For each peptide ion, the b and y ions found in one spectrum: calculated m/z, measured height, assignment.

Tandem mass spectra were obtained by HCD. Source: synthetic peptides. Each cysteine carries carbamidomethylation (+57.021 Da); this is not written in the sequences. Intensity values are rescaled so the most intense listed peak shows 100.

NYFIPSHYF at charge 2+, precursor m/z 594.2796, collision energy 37
166.086:14.00 y_1
278.114:56.01 b_2
325.650:5.00 y_5²⁺
329.150:18.99 y_2
425.182:85.99 b_3
466.208:62.01 y_3
553.241:20.00 y_4
650.293:100.00 y_5
763.377:21.00 y_6
910.446:5.00 y_7

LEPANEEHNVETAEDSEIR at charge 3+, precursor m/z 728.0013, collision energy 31
175.119:10.00 y_1
243.134:38.99 b_2
288.203:20.00 y_2
417.246:2.00 y_3
504.278:29.00 y_4
619.305:23.00 y_5
700.326:11.00 y_12²⁺
748.347:30.00 y_6
764.847:3.00 y_13²⁺
819.384:26.00 y_7
829.369:4.00 y_14²⁺
886.390:18.99 y_15²⁺
920.432:43.99 y_8
921.909:20.00 y_16²⁺
970.435:100.00 y_17²⁺
1034.956:1.00 y_18²⁺
1049.475:35.01 y_9
1148.543:14.00 y_10
1262.565:17.00 b_11
1399.645:9.00 y_12
1528.687:3.00 y_13

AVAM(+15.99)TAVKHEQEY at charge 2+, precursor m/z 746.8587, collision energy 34
171.113:100.00 b_2
182.081:36.01 y_1
242.150:75.98 b_3
311.124:10.00 y_2
389.185:21.00 b_4
439.182:10.00 y_3
490.233:14.00 b_5
527.771:9.00 b_10²⁺
552.770:12.00 y_9²⁺
561.270:7.00 b_6
591.800:14.00 b_11²⁺
626.287:16.00 y_10²⁺
656.322:13.00 b_12²⁺
661.806:35.01 y_11²⁺
705.284:71.00 y_5
711.340:6.00 y_12²⁺
833.379:46.00 y_6
932.447:32.01 y_7
1003.484:35.01 y_8
1054.535:12.00 b_10
1104.532:45.00 y_9
1251.567:7.00 y_10
1322.604:15.00 y_11